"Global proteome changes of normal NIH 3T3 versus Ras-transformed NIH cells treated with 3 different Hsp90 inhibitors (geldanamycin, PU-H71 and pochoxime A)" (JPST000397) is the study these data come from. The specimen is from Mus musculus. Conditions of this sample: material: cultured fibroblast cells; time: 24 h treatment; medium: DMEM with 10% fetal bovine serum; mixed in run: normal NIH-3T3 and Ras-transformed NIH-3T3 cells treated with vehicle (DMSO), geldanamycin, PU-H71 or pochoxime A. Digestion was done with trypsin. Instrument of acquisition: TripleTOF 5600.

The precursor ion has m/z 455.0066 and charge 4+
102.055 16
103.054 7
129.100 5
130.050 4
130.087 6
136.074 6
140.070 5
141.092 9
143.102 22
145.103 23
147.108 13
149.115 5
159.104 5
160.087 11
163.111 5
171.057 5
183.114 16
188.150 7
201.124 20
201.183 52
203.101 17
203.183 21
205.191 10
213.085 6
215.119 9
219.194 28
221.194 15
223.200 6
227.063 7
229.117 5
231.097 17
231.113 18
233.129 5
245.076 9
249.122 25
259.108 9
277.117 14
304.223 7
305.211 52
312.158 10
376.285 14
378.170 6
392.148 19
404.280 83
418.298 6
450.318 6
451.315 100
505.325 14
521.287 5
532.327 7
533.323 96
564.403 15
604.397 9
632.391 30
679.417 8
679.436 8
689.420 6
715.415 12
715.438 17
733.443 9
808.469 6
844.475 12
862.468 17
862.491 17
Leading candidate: [+304.2054]-VEVTEFEDIK[+304.2054] (99%)
PTMs: an iTRAQ 8-plex tag on the N-terminus and an iTRAQ 8-plex tag on K10
Molecular formula: C68[13C]14H133N17[15N]2O26
Calculated mass: 1816.0080 Da
Error: -5.9 ppm
Explained intensity: 60%
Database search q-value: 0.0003
Observed mass: 1815.997 Da
Stretches of unproven order: none
Identified fragments: 451.315 y1 | 564.403 y2 | 679.436 y3 | 808.469 y4 | 404.280 b1 | 533.323 b2 | 632.391 b3 | 733.443 b4 | 862.491 b5 | 715.438 b4-H2O | 844.475 b5-H2O | 376.285 a1 | 505.325 a2 | 604.397 a3 | 183.114 int. VT-H2O | 201.124 int. VT | 203.101 int. TE-CO | 213.085 int. TE-H2O | 229.117 int. EV | 231.097 int. TE | 245.076 int. ED | 249.122 int. EF-CO | 259.108 int. EF-H2O | 277.117 int. EF | 102.055 imm(E) | 305.211 tag ion